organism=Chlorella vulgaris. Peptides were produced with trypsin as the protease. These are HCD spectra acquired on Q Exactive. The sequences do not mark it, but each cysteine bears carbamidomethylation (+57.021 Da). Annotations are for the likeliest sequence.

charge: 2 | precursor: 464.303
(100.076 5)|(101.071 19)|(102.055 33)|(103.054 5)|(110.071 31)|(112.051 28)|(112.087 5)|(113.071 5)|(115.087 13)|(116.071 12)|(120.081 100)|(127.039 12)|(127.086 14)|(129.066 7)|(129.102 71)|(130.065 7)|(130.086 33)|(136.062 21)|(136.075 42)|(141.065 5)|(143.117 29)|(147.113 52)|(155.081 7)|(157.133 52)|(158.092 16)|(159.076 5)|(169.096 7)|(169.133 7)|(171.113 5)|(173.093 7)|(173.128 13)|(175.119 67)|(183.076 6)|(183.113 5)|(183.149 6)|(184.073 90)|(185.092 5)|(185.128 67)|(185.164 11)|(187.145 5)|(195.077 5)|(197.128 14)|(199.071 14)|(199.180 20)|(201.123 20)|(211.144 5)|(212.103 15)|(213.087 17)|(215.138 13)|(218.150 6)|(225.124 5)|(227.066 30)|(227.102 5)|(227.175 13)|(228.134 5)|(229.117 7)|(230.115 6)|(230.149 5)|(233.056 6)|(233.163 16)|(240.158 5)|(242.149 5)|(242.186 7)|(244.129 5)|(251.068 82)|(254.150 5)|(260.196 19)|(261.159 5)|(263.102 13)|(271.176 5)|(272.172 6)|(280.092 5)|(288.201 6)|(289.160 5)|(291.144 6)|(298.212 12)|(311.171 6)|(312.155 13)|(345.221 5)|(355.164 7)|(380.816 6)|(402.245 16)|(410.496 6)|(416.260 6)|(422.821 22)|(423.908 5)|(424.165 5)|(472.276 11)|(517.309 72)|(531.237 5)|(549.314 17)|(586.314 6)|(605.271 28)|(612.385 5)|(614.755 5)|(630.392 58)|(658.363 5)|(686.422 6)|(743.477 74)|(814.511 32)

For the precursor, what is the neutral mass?
With 1.00728 as the proton mass, (m/z − 1.00728) × 2 = 926.591 Da.

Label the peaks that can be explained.
101.071 -> Imm-Q, 112.087 -> Imm-R-17, 157.133 -> a2, 158.092 -> y1-17, 175.119 -> y1, 185.128 -> b2, 271.176 -> y2-17, 288.201 -> y2, 298.212 -> b3, 416.260 -> y3, 517.309 -> y4, 612.385 -> y5-18, 630.392 -> y5, 743.477 -> y6, 814.511 -> y7

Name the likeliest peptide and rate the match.
LALLTQLR
Match confidence: 99%

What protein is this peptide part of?
Photosystem I reaction center subunit II, chloroplastic (D9Q98_007512, A0A9D4TLJ5), residues 119 to 126; it is shared, with other genes numbering 1.

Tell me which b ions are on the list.
b2 and b3.

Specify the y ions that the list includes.
y1, y2, y3, y4, y5, y6 and y7.